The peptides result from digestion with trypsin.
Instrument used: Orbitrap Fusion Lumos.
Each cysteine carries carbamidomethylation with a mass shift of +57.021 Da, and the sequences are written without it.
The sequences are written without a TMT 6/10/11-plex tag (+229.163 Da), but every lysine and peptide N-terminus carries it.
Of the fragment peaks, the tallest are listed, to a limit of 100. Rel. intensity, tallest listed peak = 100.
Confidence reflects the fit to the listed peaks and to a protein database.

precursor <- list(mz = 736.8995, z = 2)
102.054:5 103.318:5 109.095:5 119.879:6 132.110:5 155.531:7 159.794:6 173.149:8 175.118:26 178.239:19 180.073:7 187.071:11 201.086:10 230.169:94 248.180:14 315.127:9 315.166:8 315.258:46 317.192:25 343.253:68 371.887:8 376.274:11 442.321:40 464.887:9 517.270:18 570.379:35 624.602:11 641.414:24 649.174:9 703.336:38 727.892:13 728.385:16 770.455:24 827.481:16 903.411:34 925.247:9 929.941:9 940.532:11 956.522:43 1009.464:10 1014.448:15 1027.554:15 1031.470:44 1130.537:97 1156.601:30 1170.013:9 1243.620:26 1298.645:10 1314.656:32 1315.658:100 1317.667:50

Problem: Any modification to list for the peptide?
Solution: Negative.

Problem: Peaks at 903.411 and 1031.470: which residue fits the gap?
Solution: That is a gap of 128.059, so it matches glutamine (Q) (residue mass 128.059).

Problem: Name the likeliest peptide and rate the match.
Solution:
* IVQAEGEAEAAR | 99%

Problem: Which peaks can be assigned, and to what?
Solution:
* 102.054 = imm. E
* 175.118 = y(1)+
* 187.071 = int. EG
* 201.086 = int. AE
* 230.169 = whole tag
* 315.258 = a(1)+
* 317.192 = y(3)+
* 343.253 = b(1)+
* 442.321 = b(2)+
* 517.270 = y(5)+
* 570.379 = b(3)+
* 641.414 = b(4)+
* 703.336 = y(7)+
* 727.892 = parent-H2O++
* 728.385 = parent-NH3++
* 770.455 = b(5)+
* 827.481 = b(6)+
* 903.411 = y(9)+
* 956.522 = b(7)+
* 1014.448 = y(10)-NH3+
* 1027.554 = b(8)+
* 1031.470 = y(10)+
* 1130.537 = y(11)+
* 1156.601 = b(9)+

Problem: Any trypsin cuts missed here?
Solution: Missed cleavages: none.